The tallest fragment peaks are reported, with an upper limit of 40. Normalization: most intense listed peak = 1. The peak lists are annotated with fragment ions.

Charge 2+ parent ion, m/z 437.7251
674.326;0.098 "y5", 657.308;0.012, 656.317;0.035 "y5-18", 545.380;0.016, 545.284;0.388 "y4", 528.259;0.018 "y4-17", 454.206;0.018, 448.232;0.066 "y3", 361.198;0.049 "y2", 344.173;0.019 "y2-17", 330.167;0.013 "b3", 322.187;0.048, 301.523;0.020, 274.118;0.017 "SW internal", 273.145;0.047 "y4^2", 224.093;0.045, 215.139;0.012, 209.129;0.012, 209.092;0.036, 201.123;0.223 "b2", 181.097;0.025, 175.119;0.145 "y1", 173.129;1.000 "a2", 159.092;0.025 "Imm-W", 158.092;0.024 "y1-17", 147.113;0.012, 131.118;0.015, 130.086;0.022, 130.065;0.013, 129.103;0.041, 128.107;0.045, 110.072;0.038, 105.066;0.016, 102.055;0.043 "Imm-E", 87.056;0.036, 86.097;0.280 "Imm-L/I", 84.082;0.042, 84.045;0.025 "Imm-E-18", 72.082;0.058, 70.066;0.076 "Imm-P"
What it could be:
  SIEPSWR - secure
Mods: none; Elemental formula: C39H59N11O12; Precursor mass error: +1.3 ppm; Bond coverage: 5 of 6; Protein: Glucose-1-phosphate thymidylyltransferase (OGH68_11775, A0ABY6I525); Protein positions: 184-190; Taxon: Streptomyces peucetius; Residues whose order the peaks leave open: S1-I2

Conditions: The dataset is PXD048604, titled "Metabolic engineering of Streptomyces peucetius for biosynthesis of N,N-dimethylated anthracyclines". Species: Streptomyces peucetius subsp. caesius. Biomass lysed in SDS buffer, chloroform-methanol precipitation, RapiGest, DTT/iodoacetamide, trypsin digestion, StageTip C18 desalting; nanoLC (HSS T3 C18) on Q Exactive HF, positive DDA, MaxQuant LFQ. The sample was digested using trypsin. Run on Q Exactive HF, fragmented with HCD.